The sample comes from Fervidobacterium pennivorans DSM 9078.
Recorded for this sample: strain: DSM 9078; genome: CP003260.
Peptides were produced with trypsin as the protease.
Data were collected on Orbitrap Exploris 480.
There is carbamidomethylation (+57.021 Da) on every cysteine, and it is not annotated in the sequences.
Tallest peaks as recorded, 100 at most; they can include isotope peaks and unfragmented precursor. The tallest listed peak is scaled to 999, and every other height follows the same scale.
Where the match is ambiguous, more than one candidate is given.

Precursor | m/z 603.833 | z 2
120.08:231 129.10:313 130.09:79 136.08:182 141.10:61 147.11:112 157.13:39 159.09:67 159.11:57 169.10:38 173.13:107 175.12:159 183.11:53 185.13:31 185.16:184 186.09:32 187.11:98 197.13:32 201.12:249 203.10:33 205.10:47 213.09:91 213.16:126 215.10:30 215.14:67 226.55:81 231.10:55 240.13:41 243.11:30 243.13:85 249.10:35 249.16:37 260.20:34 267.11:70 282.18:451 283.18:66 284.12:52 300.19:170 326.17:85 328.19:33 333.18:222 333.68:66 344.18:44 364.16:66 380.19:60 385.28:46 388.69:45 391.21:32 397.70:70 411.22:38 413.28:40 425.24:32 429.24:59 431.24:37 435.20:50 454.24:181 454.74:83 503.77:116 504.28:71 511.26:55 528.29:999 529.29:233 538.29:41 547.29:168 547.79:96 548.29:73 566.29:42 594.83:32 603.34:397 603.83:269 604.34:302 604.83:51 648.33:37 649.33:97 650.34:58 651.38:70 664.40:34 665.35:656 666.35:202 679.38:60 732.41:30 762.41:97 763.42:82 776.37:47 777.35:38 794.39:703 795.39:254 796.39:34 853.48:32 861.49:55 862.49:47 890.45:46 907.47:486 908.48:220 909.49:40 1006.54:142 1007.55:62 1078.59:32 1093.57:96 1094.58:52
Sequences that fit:
- LSVIEHPNAAR (0.99)
PTMs: none
Formula: C52H87N17O16
Calculated mass: 1205.6517 Da
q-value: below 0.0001
Source protein: Inosine-5'-monophosphate dehydrogenase (guaB, H9UAF1)
Location: 220-230
Precursor neutral mass: 1205.651 Da
Order taken from the database: N8-A10
Interpreted peaks: y5 (528.29) | y7 (794.39) | y6 (665.35) | y8 (907.47) | b3-H2O (282.18) | p^2+ M+1 (604.34) | p^2+ (603.83) | y7 M+1 (795.39) | b2 (201.12) | y5 M+1 (529.29) | y6^2+ (333.18) | y8 M+1 (908.48) | y6 M+1 (666.35) | internal VI-CO (185.16) | y8^2+ (454.24) | b3 (300.19) | y10^2+ (547.29) | y1 (175.12) | y9 (1006.54) | internal VI (213.16) | y9^2+ (503.77) | a2 (173.13) | internal SV (187.11) | y10 (1093.57) | y10^2+ M+1 (547.79) | internal IE (243.13) | y8^2+ M+1 (454.74) | y10^2+ M+2 (548.29) | y9^2+ M+1 (504.28) | y7^2+ (397.70) | internal EH (267.11) | a6 (651.38) | internal IE-CO (215.14) | b3-H2O M+1 (283.18) | y6^2+ M+1 (333.68) | internal EHP (364.16) | y9 M+1 (1007.55) | internal IEH (380.19) | b6 (679.38) | internal SVIE (429.24) | internal SV-CO (159.11) | y5-NH3 (511.26) | b2-H2O (183.11) | y10 M+1 (1094.58) | p^2+ M+2 (604.83) | y7-H2O (776.37) | a4 (385.28) | y8-NH3 (890.45) | y7-H2O^2+ (388.69) | b4 (413.28) | y8 M+2 (909.49) | internal SV-H2O (169.10) | y6-NH3 (648.33) | y4 (431.24) | internal EH-H2O (249.10) | y7 M+2 (796.39) | internal NA (186.09) | p-H2O^2+ (594.83)